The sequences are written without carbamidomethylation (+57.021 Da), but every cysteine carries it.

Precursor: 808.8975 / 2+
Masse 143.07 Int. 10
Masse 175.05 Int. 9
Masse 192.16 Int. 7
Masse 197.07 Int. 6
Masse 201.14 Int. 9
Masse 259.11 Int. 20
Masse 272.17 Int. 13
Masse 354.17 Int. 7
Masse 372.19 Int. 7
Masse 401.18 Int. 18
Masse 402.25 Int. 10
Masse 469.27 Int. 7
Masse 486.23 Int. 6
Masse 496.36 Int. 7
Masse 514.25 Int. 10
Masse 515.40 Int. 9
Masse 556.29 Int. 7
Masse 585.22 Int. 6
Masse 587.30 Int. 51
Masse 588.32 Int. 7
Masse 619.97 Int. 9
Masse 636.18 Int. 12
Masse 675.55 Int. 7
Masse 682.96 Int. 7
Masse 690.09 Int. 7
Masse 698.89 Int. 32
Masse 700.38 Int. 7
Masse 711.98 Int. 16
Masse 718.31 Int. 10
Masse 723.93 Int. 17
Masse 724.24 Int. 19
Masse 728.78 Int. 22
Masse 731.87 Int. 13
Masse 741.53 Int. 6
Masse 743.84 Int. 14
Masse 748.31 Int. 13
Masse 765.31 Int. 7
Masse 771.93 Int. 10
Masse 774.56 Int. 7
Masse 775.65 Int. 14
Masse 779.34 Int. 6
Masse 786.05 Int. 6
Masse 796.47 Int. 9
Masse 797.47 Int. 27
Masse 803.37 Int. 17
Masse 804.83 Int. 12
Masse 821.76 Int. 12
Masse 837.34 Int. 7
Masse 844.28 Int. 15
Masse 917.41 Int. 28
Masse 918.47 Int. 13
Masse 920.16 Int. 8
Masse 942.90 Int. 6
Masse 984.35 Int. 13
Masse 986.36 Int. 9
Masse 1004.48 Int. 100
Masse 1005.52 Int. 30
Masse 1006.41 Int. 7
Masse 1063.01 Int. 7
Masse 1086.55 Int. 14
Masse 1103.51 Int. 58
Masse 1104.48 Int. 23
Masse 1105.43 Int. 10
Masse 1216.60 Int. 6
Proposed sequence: AAEELVSNTDGQNIR, probability 99%
Modified residues: none; Calculated monoisotopic mass: 1615.7802 Da; Precursor error: +0.2 ppm; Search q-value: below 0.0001; Species: Trichodesmium erythraeum; Order taken from the database: T9-D10, G11-Q12, N13-I14
Annotated peaks: 143.07 b2 | 175.05 y1 | 272.17 b3 | 401.18 b4 | 402.25 y3 | 486.23 a5 | 496.36 b5-H2O | 514.25 b5 | 585.22 a6 | 587.30 y5 | 588.32 y5 13C | 700.38 b7 | 803.37 y7 | 917.41 y8 | 918.47 y8 13C | 1004.48 y9 | 1005.52 y9 13C | 1086.55 y10-NH3 | 1103.51 y10 | 1104.48 y10 13C | 1216.60 y11

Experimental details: The sample was taken from Trichodesmium erythraeum IMS101. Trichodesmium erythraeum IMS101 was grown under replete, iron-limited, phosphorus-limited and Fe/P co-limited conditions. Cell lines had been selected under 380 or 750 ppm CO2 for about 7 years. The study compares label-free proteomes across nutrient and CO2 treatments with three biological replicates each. Recorded for this sample: strain: IMS101. The protease used was trypsin. MS used: Orbitrap Fusion. Fragment masses are of low resolution, good to about 0.5 m/z.